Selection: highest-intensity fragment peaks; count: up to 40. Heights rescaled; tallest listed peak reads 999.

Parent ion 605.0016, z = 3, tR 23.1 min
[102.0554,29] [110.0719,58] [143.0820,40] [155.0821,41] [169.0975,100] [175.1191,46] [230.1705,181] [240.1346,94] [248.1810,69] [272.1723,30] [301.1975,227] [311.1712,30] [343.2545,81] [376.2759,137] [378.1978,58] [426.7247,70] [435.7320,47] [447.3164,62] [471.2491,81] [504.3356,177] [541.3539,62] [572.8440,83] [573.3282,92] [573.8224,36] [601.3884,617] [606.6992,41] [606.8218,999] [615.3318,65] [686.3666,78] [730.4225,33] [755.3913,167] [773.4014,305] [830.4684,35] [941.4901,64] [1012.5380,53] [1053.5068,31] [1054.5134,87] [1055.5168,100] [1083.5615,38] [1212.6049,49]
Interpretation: [TMT6plex]-VNGDASPAAAEPGAK[TMT6plex]
Match probability: 0.99
Alternatives: nothing close
Molecular formula: C72[13C]8H131N19[15N]2O26 | Calculated mass: 1811.9783 Da | Mass error: +2.6 ppm | Intensity explained: 55% | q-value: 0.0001 | Protein: Myristoylated alanine-rich C-kinase substrate (Marcks, P30009) | Organism: Rattus norvegicus | Measured neutral mass: 1811.983 Da | Order not fixed by the main ion series: V1-D4, P7-A8
Assigned peaks:
[102.0554,29] [E immonium] [110.0719,58] [unknown] [143.0820,40] [internal AA] [155.0821,41] [internal PG] [169.0975,100] [internal PA] [175.1191,46] [unknown] [230.1705,181] [cleaved tag] [240.1346,94] [internal PAA] [248.1810,69] [unknown] [272.1723,30] [unknown] [301.1975,227] [y_4^2+] [311.1712,30] [internal PAAA] [343.2545,81] [unknown] [376.2759,137] [y_1] [378.1978,58] [unknown] [426.7247,70] [unknown] [435.7320,47] [unknown] [447.3164,62] [y_2] [471.2491,81] [unknown] [504.3356,177] [y_3] [541.3539,62] [unknown] [572.8440,83] [unknown] [573.3282,92] [unknown] [573.8224,36] [unknown] [601.3884,617] [y_4] [606.6992,41] [unknown] [606.8218,999] [unknown] [615.3318,65] [b_4] [686.3666,78] [b_5] [730.4225,33] [y_5] [755.3913,167] [b_6-H2O] [773.4014,305] [b_6] [830.4684,35] [unknown] [941.4901,64] [b_8] [1012.5380,53] [b_9] [1053.5068,31] [unknown] [1054.5134,87] [unknown] [1055.5168,100] [unknown] [1083.5615,38] [b_10] [1212.6049,49] [b_11]

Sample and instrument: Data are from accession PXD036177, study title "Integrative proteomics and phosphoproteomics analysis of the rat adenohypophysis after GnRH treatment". The sample was prepared from Rattus norvegicus. Recorded for this sample: material: adenohypophysis; multiplexed conditions: negative control and GnRH (gonadorelin) treated. Cleavage enzyme: trypsin. Acquisition: HCD on Q Exactive HF.